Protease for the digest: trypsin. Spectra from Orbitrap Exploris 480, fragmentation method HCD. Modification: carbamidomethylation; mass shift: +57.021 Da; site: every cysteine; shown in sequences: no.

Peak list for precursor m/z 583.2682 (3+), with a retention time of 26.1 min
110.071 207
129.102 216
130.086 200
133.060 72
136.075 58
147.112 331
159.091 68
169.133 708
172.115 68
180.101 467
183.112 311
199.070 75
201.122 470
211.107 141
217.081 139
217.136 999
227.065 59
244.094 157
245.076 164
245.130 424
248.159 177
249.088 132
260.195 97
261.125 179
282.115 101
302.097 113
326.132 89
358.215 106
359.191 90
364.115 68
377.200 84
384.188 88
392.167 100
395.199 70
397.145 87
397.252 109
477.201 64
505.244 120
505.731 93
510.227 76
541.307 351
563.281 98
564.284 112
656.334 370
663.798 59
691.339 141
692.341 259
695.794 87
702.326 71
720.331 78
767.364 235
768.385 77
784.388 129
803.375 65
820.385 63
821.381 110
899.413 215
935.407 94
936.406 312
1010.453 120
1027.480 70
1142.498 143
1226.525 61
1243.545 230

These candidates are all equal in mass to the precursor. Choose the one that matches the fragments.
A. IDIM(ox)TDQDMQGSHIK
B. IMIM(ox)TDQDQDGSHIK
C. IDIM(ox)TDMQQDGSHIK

Answer: B
How many b and y ions match? 4 for A, 14 for B and 6 for C.

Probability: 98%
Ion assignments: [(110.071, "immonium H"), (129.102, "y(1)-H2O"), (130.086, "y(1)-NH3"), (147.112, "y(1)"), (199.070, "int TD-H2O"), (217.081, "int TD"), (217.136, "a(2)"), (245.130, "b(2)"), (249.088, "int M(ox)T"), (260.195, "y(2)"), (261.125, "int IM(ox)"), (282.115, "int GSH"), (358.215, "b(3)"), (364.115, "int M(ox)TD"), (384.188, "y(7)-NH3 2+"), (392.167, "int MIM(ox)"), (395.199, "int GSHI"), (397.145, "int DGSH"), (397.252, "y(3)"), (477.201, "int IM(ox)TD"), (505.244, "b(4)"), (505.731, "y(9)-NH3 2+"), (541.307, "y(5)"), (656.334, "y(6)"), (663.798, "y(12)-CH4SO 2+"), (695.794, "y(12) 2+"), (767.364, "y(7)-NH3"), (784.388, "y(7)"), (899.413, "y(8)"), (1010.453, "y(9)-NH3"), (1027.480, "y(9)"), (1142.498, "y(10)"), (1226.525, "y(11)-NH3"), (1243.545, "y(11)")]
Probably mixed in: EVDEGAWETK (2+), giving y(2) 248.159, y(3) 377.200, y(4) 563.281, y(6) 691.339, y(8) 935.407